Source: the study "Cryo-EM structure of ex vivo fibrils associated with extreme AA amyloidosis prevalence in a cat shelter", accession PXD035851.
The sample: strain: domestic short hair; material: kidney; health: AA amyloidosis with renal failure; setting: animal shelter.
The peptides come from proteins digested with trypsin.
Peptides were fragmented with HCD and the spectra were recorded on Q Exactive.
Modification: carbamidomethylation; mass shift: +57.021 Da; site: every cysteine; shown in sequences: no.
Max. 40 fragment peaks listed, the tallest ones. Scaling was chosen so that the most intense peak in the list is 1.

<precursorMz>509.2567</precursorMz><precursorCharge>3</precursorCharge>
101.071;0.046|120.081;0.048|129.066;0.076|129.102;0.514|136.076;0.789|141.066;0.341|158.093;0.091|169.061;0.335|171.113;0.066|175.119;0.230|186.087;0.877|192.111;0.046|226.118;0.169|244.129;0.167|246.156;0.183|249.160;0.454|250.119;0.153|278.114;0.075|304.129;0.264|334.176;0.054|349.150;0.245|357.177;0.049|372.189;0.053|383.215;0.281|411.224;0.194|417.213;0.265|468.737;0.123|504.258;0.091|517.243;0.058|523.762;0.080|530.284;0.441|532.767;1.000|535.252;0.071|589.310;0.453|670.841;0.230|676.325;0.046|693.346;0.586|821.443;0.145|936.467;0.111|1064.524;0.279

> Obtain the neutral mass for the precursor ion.
By the relation M = (m/z − 1.00728) × 3, M is 1524.748 Da.

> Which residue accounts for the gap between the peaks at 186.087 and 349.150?
The difference is 163.063, which corresponds to tyrosine (Y), residue mass 163.063.

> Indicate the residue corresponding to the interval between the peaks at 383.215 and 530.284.
The match is phenylalanine (F): gap 147.069, residue mass 147.068.

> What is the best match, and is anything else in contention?
ANYIGADKYFHAR
Reliability: very strong
Next best: none in contention

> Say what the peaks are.
532.77 -> y9++; 186.09 -> b2; 136.08 -> imm Y; 693.35 -> y5; 589.31 -> y10++; 530.28 -> y4; 169.06 -> b2-NH3; 383.22 -> y3; 1064.52 -> y9; 417.21 -> b8++; 349.15 -> b3; 175.12 -> y1; 670.84 -> y11++; 411.22 -> y6++; 246.16 -> y2; 244.13 -> DK internal; 250.12 -> NY-CO internal; 821.44 -> y6; 468.74 -> y7++; 936.47 -> y7; 158.09 -> a2; 504.26 -> y8++; 523.76 -> y9-H2O++; 129.07 -> GA internal; 278.11 -> NY internal; 171.11 -> IG internal; 334.18 -> YIG internal; 372.19 -> GADK internal; 357.18 -> IGAD internal; 120.08 -> imm F; 192.11 -> y3++; 101.07 -> GA-CO internal; 676.33 -> b12++

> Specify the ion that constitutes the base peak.
The m/z 532.767 peak is y9++, meaning the last 9 residues (GADKYFHAR), charge 2+.

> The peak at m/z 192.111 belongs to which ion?
Identity of m/z 192.111: y3++ - the last 3 residues (HAR), charge 2+.